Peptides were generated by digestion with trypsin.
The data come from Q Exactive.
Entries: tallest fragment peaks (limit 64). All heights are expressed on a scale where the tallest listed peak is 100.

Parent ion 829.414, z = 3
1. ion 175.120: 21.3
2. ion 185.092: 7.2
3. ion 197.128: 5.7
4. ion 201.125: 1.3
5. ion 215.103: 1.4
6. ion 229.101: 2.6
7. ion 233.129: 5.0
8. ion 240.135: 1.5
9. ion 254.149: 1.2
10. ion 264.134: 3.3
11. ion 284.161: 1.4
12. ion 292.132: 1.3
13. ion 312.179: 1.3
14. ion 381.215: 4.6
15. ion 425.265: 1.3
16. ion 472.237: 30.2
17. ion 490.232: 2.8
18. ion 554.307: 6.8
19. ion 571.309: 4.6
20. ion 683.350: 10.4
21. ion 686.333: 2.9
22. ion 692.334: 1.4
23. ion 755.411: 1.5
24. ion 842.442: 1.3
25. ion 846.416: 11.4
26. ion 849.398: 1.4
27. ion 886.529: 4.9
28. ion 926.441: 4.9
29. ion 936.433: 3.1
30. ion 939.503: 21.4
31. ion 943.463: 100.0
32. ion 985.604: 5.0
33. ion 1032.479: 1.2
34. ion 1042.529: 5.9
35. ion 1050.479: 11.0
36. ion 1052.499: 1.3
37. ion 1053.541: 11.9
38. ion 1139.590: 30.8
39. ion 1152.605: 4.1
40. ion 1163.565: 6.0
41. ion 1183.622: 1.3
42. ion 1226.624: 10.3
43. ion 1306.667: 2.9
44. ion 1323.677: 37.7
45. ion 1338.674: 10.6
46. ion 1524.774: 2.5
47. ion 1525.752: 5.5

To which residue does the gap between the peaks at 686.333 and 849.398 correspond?
Measured gap 163.065 versus residue mass 163.063: a match to tyrosine (Y).

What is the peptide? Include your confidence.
{"VDEKVDYSNLPSPVPYEELHR": "firm"}

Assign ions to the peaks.
175.120,y1
185.092,int PS
197.128,int PV
215.103,b2
284.161,int SPV
312.179,y2
381.215,int PSPV
425.265,y3
472.237,b4
554.307,y4
571.309,b5
683.350,y5
686.333,b6
846.416,y6
849.398,b7
926.441,y7-NH3
936.433,b8
943.463,y7
1032.479,b9-H2O
1042.529,y8
1050.479,b9
1139.590,y9
1163.565,b10
1226.624,y10
1306.667,y11-NH3
1323.677,y11
1525.752,b14-H2O